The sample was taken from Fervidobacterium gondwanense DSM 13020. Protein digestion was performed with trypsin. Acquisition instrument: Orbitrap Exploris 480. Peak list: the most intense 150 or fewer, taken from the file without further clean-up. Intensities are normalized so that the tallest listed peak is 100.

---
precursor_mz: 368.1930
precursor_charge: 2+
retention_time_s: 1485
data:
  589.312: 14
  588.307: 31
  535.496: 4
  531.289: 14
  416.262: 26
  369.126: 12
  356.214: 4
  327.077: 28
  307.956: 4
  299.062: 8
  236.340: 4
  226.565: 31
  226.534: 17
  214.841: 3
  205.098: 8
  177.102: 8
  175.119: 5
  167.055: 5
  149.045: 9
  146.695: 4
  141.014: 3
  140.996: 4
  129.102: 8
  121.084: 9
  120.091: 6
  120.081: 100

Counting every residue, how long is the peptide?
The peptide has 7 residues.

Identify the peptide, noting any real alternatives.
FGDGIAR
Reliability: good

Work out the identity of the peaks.
175.119: y1 | 416.262: y4 | 531.289: y5 | 588.307: y6 | 205.098: b2 | 177.102: a2 | 120.081: immonium F | 121.084: immonium F iso1 | 589.312: y6 iso1